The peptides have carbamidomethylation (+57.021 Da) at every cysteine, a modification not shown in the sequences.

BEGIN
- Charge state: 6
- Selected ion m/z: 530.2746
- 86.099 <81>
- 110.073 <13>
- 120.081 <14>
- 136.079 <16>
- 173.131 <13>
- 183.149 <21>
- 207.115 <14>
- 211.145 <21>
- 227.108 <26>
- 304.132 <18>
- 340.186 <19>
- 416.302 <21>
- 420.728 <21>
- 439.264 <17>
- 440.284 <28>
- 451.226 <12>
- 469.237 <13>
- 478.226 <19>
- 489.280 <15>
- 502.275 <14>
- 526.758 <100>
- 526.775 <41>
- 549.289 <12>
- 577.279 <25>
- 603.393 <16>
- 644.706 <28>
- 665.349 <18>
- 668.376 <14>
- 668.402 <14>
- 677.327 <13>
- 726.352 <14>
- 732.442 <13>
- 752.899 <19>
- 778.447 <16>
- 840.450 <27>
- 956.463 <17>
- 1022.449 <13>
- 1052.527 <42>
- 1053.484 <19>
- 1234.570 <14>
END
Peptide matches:
1. YASICQQNGIVPIVEPEILPDGDHDLKR (prob. 0.90)
Modified residues: only the fixed ones; Molecular formula: C139H222N38O45S; Calculated mass: 3175.5972 Da; Precursor mass error: +2.1 ppm; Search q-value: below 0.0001; Residues the ladder does not order: Y1-G9, I10-V11, P12-E15, P16-L19, D21-D23, H24-D25, L26-R28
Fragment ions: Imm-L/I 86.099, Imm-H 110.073, internal PI-28 183.149, a2 207.115, internal PI 211.145, b3-18 304.132, internal PEI 340.186, y3 416.302, y8-18^2+ 469.237, y8^2+ 478.226, y9^2+ 526.758, internal PIVEPE 665.349, y5 668.376, y13^2+ 752.899, b9 1022.449, y9 1052.527, b11 1234.570

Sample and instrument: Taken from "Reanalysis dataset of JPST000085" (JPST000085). Taxonomy: Homo sapiens. Conditions of this sample: strain: 585A1 induced pluripotent stem cell line; material: cells. Digested with trypsin. Instrument for these spectra: TripleTOF 5600.